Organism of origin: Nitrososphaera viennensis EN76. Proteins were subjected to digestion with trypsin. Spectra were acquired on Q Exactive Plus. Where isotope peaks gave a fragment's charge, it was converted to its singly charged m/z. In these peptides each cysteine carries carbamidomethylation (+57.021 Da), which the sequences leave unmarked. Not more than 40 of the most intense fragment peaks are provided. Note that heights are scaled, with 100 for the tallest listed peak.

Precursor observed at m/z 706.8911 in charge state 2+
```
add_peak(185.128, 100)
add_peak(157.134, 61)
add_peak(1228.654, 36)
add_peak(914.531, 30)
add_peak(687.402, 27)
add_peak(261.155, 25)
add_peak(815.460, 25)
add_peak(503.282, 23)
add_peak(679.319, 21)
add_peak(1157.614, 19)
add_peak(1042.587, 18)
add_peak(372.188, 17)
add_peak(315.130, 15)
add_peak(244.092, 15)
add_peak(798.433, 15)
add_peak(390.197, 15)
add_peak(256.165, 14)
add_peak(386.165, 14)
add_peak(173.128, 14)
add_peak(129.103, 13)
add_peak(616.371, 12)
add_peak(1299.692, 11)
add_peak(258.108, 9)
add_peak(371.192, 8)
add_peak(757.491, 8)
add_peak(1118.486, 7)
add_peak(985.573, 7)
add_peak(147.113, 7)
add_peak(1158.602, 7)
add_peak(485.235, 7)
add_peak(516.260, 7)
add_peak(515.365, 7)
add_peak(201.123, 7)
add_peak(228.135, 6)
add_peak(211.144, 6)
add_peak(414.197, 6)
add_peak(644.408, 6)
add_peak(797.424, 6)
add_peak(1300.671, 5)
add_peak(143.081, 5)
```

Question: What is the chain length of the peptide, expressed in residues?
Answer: 14 amino acid residues.

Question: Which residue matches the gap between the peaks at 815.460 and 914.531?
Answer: The interval measures 99.071 and matches valine (V), residue mass 99.068.

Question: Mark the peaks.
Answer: 147.113 -> y1 +K; 261.155 -> y2 +N; 390.197 -> y3 +E; 503.282 -> y4 +L; 616.371 -> y5 +L; 687.402 -> y6 +A; 815.460 -> y7 +Q; 914.531 -> y8 +V; 985.573 -> y9 +A; 1042.587 -> y10 +G; 1157.614 -> y11 +D; 1228.654 -> y12 +A; 1299.692 -> y13 +A; 185.128 -> b2 +IA; 256.165 -> b3 +A; 371.192 -> b4 +D; 129.103 -> y1-H2O; 372.188 -> y3-H2O; 798.433 -> y7-NH3; 157.134 -> a2; 143.081 -> internal AA; 228.135 -> internal VQ; 244.092 -> internal EN; 258.108 -> internal AAD; 315.130 -> internal AADG

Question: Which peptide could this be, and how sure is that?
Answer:
* IAADGAVQALLENK [99%]

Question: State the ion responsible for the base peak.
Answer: That's b2 at m/z 185.128, in other words the first 2 residues (IA), charge 1+.